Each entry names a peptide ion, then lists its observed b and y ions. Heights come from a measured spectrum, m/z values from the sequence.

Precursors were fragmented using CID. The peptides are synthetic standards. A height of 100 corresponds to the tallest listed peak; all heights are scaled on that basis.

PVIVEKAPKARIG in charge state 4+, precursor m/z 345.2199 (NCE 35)
182.124 2 y5+++
189.123 7 y2
197.128 39 b2
208.634 19 y4++
214.475 4 y6+++
272.682 8 y5++
280.852 15 y8+++
310.213 41 b3
321.208 50 y6++
323.866 5 y9+++
333.713 9 b6++
356.727 34 y7++
369.231 11 b7++
394.584 86 y11+++
397.252 4 b11+++
409.281 32 b4
416.262 99 y4
417.758 36 b8++
420.774 52 y8++
427.606 100 y12+++
434.947 5 b12+++
481.805 11 b9++
485.296 46 y9++
517.324 14 b10++
534.830 80 y10++
538.324 7 b5
544.357 8 y5
591.372 16 y11++
640.906 2 y12++
641.409 16 y6
666.419 1 b6
712.446 7 y7
737.456 3 b7

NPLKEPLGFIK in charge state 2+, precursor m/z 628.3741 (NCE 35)
212.103 9 b2
260.197 9 y2
325.187 33 b3
337.715 6 y6++
407.265 6 y3
425.245 6 b8++
453.282 18 b4
464.287 12 y4
466.284 9 y8++
498.779 18 b9++
522.826 30 y9++
555.321 27 b10++
571.353 58 y10++
577.371 24 y5
582.325 27 b5
674.424 67 y6
679.377 3 b6
792.461 6 b7
803.466 100 y7
849.483 6 b8
931.561 88 y8
996.551 24 b9
1044.645 18 y9
1109.635 30 b10

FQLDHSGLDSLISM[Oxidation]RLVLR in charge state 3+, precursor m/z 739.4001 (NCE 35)
276.134 18 b2
389.218 5 b3
504.245 5 b4
550.754 8 b10++
602.366 30 y10++
641.304 10 b5
659.879 2 y11++
663.838 8 b12++
707.354 5 b13++
716.421 2 y12++
728.336 43 b6
744.932 2 y13++
788.448 30 y14++
856.977 55 y15++
914.491 52 y16++
915.464 15 b16++
964.999 5 b17++
971.033 100 y17++
1013.469 10 b9
1021.541 8 b18++

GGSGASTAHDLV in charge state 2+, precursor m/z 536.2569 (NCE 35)
202.082 2 b3
231.170 2 y2
259.104 1 b4
328.174 1 y6++
330.141 9 b5
346.197 1 y3
371.690 2 y7++
407.209 2 y8++
417.173 3 b6
421.175 3 b10++
435.719 5 y9++
477.717 100 b11++
479.235 26 y10++
483.256 8 y4
507.746 2 y11++
518.221 51 b7
554.293 7 y5
589.258 2 b8
655.341 10 y6
726.317 5 b9
742.373 27 y7
813.410 5 y8
841.344 7 b10
870.432 5 y9
954.428 37 b11

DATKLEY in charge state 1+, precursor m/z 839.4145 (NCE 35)
288.119 5 b3
416.214 18 b4
424.208 1 y3
529.298 54 b5
552.303 12 y4
653.350 14 y5
658.341 100 b6
724.388 15 y6

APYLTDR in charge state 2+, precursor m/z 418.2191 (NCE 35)
169.097 10 b2
175.119 4 y1
290.146 3 y2
332.160 10 b3
334.174 18 y5++
382.701 100 y6++
391.194 32 y3
445.245 7 b4
504.278 27 y4
661.319 3 b6
667.341 52 y5
764.394 2 y6